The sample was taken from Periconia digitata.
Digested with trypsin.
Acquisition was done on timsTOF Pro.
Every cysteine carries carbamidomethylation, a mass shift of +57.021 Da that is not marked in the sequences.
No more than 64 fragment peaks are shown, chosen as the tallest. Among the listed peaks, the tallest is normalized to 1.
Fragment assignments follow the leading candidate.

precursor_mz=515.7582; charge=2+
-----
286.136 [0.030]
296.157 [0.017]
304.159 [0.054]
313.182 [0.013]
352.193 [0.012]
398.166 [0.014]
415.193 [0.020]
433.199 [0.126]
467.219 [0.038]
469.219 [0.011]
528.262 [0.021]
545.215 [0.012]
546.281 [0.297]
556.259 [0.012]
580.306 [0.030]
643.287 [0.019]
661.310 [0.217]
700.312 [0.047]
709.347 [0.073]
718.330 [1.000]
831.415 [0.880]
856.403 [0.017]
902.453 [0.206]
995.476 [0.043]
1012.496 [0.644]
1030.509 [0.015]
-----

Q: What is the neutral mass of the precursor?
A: 1029.502 Da = 2 × (m/z − 1.00728).

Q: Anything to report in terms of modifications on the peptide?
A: Nope.

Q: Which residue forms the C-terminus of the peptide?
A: R, that is, arginine.

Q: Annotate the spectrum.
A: y2 +ER at 304.159, y3 +E at 433.199, y4 +L at 546.281, y5 +D at 661.310, y6 +G at 718.330, y7 +L at 831.415, y8 +A at 902.453, b3 +QAL at 313.182, b8 at 856.403, y3-H2O at 415.193, y5-H2O at 643.287, y6-H2O at 700.312, b3-NH3 at 296.157, b4-H2O at 352.193, b5-H2O at 467.219, b6-H2O at 580.306, b7-H2O at 709.347, precursor at 1030.509, int. LGD at 286.136

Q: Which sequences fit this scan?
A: QALGDLEER
Probability correct: 99%

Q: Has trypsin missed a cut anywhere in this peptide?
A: None present.

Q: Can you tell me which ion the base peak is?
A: The identity of the m/z 718.330 peak is y6: the last 6 residues (GDLEER), charge 1+.

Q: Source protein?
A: 40S ribosomal protein S25 (PDIGIT_LOCUS9639, A0A9W4UKG7), residues 66 to 74.

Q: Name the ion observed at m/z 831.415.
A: At m/z 831.415 the ion is y7, which denotes the last 7 residues (LGDLEER), charge 1+.